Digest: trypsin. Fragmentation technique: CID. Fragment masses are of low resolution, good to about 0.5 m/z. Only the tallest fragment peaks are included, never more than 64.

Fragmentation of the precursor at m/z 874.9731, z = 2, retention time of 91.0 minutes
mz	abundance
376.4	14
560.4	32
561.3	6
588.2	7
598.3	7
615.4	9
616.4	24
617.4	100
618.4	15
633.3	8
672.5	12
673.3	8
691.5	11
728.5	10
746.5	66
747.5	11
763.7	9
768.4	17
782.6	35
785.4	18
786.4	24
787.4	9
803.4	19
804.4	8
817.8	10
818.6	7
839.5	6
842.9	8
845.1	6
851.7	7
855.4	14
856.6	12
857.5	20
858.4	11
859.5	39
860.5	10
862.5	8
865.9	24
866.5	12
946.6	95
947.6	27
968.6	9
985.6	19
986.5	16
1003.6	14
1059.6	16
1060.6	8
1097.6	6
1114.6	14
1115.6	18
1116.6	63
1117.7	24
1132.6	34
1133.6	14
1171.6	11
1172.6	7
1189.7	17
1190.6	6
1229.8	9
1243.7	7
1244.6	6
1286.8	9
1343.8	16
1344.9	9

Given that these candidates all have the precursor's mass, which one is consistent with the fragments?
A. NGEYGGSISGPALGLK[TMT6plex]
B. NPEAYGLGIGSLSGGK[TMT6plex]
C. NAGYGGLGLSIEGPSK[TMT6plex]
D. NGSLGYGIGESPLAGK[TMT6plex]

C, i.e. NAGYGGLGLSIEGPSK[TMT6plex]. Matched ions (b and y): 3 for A, 7 for B, 20 for C and 4 for D.

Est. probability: 99%
Peaks accounted for: y1 at 376.4 | y3 at 560.4 | y3 iso1 at 561.3 | y10^2 or b7-H2O at 615.4 | b7-NH3 at 616.4 | y4 at 617.4 | y4 iso1 at 618.4 | b7 at 633.3 | y12^2 at 672.5 | y5-H2O at 728.5 | y5 at 746.5 | y5 iso1 at 747.5 | y14^2 at 782.6 | b9-H2O at 785.4 | b9-NH3 at 786.4 | b9-NH3 iso1 at 787.4 | b9 at 803.4 | b9 iso1 at 804.4 | y6 at 859.5 | y6 iso1 at 860.5 | a10 at 862.5 | parent-H2O^2 at 865.9 | y7 at 946.6 | y7 iso1 at 947.6 | b11-H2O at 985.6 | b11 at 1003.6 | y8 at 1059.6 | y8 iso1 at 1060.6 | b12-H2O at 1114.6 | b12-NH3 at 1115.6 | y9 at 1116.6 | y9 iso1 at 1117.7 | b12 at 1132.6 | b12 iso1 at 1133.6 | b13-H2O at 1171.6 | b13 at 1189.7 | b13 iso1 at 1190.6 | y10 at 1229.8 | y11 at 1286.8 | y12 at 1343.8 | y12 iso1 at 1344.9